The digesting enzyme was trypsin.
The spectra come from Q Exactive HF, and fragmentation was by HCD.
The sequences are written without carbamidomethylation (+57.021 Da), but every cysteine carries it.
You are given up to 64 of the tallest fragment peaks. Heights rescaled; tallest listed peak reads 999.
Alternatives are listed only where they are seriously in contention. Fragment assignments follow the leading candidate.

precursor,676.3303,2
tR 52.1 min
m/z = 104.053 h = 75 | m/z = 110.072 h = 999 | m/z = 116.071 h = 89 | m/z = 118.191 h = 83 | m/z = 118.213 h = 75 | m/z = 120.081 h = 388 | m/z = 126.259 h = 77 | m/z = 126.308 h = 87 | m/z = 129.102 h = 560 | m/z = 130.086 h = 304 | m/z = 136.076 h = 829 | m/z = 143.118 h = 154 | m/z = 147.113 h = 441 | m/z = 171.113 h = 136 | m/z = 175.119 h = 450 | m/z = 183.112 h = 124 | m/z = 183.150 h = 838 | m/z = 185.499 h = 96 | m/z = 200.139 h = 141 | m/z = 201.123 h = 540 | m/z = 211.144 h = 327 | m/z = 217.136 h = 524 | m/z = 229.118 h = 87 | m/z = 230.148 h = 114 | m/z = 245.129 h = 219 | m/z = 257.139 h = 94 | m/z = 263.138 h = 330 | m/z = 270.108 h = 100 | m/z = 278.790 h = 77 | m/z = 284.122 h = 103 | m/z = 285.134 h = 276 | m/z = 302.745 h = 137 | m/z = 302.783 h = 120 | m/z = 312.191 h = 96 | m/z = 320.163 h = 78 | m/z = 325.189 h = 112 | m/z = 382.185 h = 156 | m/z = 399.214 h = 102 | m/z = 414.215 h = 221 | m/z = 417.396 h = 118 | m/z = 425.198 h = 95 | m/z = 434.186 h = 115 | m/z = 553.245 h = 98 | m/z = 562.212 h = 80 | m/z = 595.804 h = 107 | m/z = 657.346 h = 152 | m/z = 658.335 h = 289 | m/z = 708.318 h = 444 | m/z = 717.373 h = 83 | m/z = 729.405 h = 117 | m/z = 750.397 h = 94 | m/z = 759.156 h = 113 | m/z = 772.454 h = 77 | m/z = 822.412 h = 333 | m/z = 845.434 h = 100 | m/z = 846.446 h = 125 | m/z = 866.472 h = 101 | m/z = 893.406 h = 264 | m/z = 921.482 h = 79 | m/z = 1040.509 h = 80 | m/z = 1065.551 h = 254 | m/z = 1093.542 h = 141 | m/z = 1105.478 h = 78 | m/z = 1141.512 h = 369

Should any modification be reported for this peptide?
No, there is none to report.

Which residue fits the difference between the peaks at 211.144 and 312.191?
The observed gap, 101.047, agrees with the residue mass of threonine (T), 101.048.

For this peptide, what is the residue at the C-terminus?
Lysine, i.e. K.

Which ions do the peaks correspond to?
[(147.11, "y1"), (425.20, "y3"), (708.32, "y6"), (893.41, "y8"), (1141.51, "y10"), (211.14, "b2"), (312.19, "b3"), (129.10, "y1-H2O"), (130.09, "y1-NH3"), (183.15, "a2"), (284.12, "int. PAD"), (320.16, "int. TFA"), (562.21, "int. PADYD"), (120.08, "imm. F"), (136.08, "imm. Y")]

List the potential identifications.
1. PLTFANPADYDK	confident, 99%

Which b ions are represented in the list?
b2 and b3.